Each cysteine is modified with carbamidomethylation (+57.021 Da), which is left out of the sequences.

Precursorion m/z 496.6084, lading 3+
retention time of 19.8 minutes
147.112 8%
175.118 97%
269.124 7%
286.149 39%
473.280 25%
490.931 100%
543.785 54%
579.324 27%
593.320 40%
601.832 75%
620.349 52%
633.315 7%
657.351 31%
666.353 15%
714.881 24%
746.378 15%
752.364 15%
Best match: REPTRQ(deam)VFAVQR
How sure: high, 95%
Chemical formula: C64H106N22O19; Monoisotopic mass: 1486.8005 Da; Precursor mass error: +2.0 ppm; Cleavages seen: 7 of 11; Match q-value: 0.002; From protein: Neutrophil elastase (ELANE, P08246); Position in protein: 92-103; Species: Homo sapiens; Residues the ladder does not order: P3-V7
Matched peaks: 175.12 y1+, 473.28 y4+, 620.35 y5+, 601.83 y10++, 666.35 y11++, 286.15 b2+, 543.79 b9++, 593.32 b10++, 657.35 b11++, 269.12 b2-NH3+, 752.36 b6-NH3+, 490.93 precursor-NH3+++

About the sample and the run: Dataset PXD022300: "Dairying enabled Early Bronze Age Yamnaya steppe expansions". Sample organism: Homo sapiens. Sample conditions: material: dental calculus (ancient). Digestion was done with trypsin. The instrument in this experiment was Q Exactive HF.